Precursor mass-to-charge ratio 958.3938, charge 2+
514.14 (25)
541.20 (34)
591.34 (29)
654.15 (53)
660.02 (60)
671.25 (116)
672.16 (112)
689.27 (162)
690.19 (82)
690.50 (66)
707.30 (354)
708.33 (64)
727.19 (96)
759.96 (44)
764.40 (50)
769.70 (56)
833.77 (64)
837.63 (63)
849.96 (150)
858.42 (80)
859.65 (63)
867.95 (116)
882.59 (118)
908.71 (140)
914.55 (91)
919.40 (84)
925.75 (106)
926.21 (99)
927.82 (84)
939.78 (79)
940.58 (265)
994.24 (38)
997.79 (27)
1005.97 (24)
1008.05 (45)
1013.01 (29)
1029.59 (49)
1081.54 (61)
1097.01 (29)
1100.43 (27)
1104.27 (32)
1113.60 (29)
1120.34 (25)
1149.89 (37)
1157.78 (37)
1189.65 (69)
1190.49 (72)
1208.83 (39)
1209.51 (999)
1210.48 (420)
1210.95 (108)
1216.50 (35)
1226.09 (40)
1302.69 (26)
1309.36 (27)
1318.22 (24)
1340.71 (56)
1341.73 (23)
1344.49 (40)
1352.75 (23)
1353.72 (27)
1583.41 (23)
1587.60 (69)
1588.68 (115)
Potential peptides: {"TSSGNEMPPQDAEGWFY": "high, 85%"}
Modified residues: none
Molecular formula: C84H114N20O30S
Measured neutral mass: 1914.773 Da
Termini: one end was not made by the enzyme
Peak identities:
y10+	1209.51
y11+ +M	1340.71
b7+	707.30
b10+ +PPQ	1029.59
b13+ +DAE	1344.49
b15+ +GW	1587.60
b7-H2O+	689.27
b7+ 13C	708.33
y10+ 13C	1210.48
y11+ 13C	1341.73

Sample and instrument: Species sampled: Saccharomyces cerevisiae. Recorded for this sample: material: Rad3-protein A immunoprecipitate (TFIIH) from whole-cell extract; medium: CSM minus leucine; extract: IgG pull-down, TEV elution, trypsin digest. Protease: trypsin. Instrument = Orbitrap Eclipse. MS2 resolution: low (0.5 m/z tolerance).